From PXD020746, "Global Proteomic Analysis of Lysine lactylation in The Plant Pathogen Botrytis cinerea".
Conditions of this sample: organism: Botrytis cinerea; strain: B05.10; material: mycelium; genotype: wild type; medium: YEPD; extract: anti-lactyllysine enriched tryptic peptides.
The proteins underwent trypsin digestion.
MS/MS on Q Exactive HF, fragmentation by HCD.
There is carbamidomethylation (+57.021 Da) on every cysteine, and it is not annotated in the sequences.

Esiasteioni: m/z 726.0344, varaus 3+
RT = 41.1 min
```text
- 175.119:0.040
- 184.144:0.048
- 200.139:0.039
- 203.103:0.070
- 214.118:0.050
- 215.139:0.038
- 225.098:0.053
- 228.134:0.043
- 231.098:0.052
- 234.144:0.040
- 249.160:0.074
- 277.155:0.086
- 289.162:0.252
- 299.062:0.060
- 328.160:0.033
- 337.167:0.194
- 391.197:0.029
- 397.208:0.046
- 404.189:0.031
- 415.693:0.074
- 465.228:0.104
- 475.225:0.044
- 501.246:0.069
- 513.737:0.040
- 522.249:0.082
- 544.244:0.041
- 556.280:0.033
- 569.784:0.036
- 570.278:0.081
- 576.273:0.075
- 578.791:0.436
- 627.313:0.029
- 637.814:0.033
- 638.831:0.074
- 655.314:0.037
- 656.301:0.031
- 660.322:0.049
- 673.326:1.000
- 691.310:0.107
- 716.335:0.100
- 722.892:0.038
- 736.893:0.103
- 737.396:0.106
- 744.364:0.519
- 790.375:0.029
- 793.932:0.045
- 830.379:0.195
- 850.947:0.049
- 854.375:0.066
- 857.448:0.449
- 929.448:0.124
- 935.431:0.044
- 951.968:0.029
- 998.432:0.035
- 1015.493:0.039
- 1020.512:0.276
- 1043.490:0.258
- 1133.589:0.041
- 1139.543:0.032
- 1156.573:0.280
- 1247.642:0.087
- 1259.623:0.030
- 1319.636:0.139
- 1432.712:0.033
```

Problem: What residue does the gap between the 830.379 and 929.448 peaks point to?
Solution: Spacing 99.069 -> valine (V), residue mass 99.068.

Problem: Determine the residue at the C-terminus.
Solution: Arginine, i.e. R.

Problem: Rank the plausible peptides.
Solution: HSLYSQNVNLYLAPTADNR
ID confidence: 99%

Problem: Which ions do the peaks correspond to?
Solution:
* 175.119 = y1
* 200.139 = NL-CO internal
* 214.118 = NV internal
* 225.098 = b2
* 228.134 = NL internal
* 249.160 = LY-CO internal
* 277.155 = LY internal
* 289.162 = y2
* 328.160 = y6-H2O^2
* 337.167 = y6^2
* 391.197 = NLY internal
* 404.189 = y3
* 415.693 = b7^2
* 465.228 = b8^2
* 475.225 = y4
* 501.246 = b4
* 513.737 = b9-NH3^2
* 522.249 = b9^2
* 569.784 = b10-H2O^2
* 576.273 = y5
* 578.791 = b10^2
* 655.314 = y6-H2O
* 656.301 = y6-NH3
* 660.322 = b11^2
* 673.326 = y6
* 716.335 = b6
* 744.364 = y7
* 830.379 = b7
* 857.448 = y8
* 929.448 = b8
* 1015.493 = a9
* 1020.512 = y9
* 1043.490 = b9
* 1133.589 = y10
* 1139.543 = b10-NH3
* 1156.573 = b10
* 1247.642 = y11
* 1319.636 = b11
* 1432.712 = b12